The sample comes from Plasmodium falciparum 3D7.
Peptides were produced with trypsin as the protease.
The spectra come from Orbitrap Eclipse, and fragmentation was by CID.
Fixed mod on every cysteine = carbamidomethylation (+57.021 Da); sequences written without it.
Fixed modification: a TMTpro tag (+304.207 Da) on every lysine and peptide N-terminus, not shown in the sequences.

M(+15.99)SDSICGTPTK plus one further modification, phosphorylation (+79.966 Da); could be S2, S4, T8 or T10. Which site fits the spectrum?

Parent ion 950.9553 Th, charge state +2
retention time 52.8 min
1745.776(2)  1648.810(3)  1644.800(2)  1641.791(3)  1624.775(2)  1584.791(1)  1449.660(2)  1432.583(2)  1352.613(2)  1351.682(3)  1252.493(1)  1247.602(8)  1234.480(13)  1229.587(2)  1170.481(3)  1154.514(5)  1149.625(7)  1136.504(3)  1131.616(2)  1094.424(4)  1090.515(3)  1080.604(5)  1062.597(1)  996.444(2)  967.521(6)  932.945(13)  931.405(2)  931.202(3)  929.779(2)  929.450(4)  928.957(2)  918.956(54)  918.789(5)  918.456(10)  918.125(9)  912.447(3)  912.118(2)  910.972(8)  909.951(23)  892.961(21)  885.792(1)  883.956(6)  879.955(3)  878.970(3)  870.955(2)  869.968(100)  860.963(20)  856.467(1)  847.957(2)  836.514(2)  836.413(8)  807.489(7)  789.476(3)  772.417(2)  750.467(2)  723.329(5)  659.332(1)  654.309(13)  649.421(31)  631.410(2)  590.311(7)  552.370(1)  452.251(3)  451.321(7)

Answer: S4 (M(+15.99)SDS(+79.97)ICGTPTK). S4, not S2, is consistent with b3 at 654.309 and y8 at 1247.602. y5 at 807.489, y6 at 967.521 and y7 at 1080.604 can be explained by S4 but not by T8. It is S4, and not T10, that fits y3 at 649.421, y5 at 807.489 and y6 at 967.521.

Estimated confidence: 99%
Assignments: y1 at 451.321 | b1 at 452.251 | y2 at 552.370 | b3-CH4SO at 590.311 | y3-H2O at 631.410 | y3 at 649.421 | b3 at 654.309 | b4-H3PO4 at 723.329 | y4 at 750.467 | y5-H2O at 789.476 | y5 at 807.489 | b5-H3PO4 at 836.413 | precursor-CH4SO++ at 918.956 | y6 at 967.521 | b6-H3PO4 at 996.444 | y7-H2O at 1062.597 | y7 at 1080.604 | b6 at 1094.424 | y8-H3PO4 at 1149.625 | b8-H3PO4 at 1154.514 | y8-H2O at 1229.587 | b8-H2O at 1234.480 | y8 at 1247.602 | b8 at 1252.493 | y10-H3PO4 at 1351.682 | b10-H3PO4 at 1352.613 | b10-H2O at 1432.583 | y10 at 1449.660